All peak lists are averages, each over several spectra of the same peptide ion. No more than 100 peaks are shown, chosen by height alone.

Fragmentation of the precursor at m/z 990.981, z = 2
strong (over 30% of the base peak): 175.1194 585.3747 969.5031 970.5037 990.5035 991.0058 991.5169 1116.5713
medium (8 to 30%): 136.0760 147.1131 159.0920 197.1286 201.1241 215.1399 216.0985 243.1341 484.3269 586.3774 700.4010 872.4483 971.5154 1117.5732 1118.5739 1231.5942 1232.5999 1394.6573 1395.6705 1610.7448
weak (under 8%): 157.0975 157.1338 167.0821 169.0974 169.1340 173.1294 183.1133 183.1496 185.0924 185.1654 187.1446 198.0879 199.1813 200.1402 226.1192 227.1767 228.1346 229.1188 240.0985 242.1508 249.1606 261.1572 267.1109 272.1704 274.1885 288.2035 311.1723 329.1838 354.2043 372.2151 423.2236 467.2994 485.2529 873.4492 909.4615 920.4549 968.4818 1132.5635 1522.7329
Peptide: ELL(ox)SQYDFPGDDTPIVR
How sure: 99%
Modifications: oxidation on L3 | Elemental formula: C88H133N21O31 | Calculated mass: 1979.9476 Da | Explained intensity: 58% | Cleavages seen: 13 of 16 | Residues the ladder does not order: E1-L2, G10-D11, P14-I15
Peak identities:
immonium Y	136.0760
y1	175.1194
SQ-H2O internal	198.0879
a2	215.1399
SQ internal	216.0985
b2	243.1341
y2	274.1885
b3-H2O	354.2043
b3	372.2151
y4-NH3	467.2994
y4	484.3269
y9 2+	485.2529
y5	585.3747
y5 iso1	586.3774
y6	700.4010
y8	872.4483
y8 iso1	873.4492
y9	969.5031
y9 iso1	970.5037
y9 iso2	971.5154
y10	1116.5713
y10 iso1	1117.5732
y10 iso2	1118.5739
y11	1231.5942
y11 iso1	1232.5999
y12	1394.6573
y12 iso1	1395.6705
y13	1522.7329

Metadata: Sample from Escherichia coli. Peptide fragmentation: HCD.